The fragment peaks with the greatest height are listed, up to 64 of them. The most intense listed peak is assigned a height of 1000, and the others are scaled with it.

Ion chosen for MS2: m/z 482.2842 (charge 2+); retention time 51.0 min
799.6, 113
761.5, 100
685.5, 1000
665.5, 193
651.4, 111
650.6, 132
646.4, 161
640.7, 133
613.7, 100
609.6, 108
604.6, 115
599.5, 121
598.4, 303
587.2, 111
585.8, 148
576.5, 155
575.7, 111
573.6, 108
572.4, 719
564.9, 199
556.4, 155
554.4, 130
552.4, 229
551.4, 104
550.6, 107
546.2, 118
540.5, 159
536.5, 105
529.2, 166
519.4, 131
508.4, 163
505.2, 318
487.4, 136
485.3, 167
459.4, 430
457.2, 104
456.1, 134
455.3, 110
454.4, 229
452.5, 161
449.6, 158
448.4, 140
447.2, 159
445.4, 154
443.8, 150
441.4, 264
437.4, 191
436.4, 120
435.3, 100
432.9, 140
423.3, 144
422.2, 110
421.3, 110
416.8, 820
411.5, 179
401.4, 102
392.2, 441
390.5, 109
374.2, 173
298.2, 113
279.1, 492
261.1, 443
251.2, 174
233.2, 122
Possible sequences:
#1 (+27.99)-LHLLPGASK (80%)
#2 anything else (20%)
Observed mass: 962.554 Da
Fragment assignments:
459.4	y5
572.4	y6
685.5	y7
279.1	b2
392.2	b3
505.2	b4
261.1	b2-H2O
374.2	b3-H2O
487.4	b4-H2O
251.2	a2

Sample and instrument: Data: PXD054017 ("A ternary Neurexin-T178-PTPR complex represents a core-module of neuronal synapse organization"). The study's record names Mus musculus and Rattus norvegicus. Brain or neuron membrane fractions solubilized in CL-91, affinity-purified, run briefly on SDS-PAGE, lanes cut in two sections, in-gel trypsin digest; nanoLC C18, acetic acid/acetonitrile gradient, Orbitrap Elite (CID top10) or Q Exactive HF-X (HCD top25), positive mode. Digestion enzyme: trypsin. The fragment scans are low resolution (about ±0.5 m/z).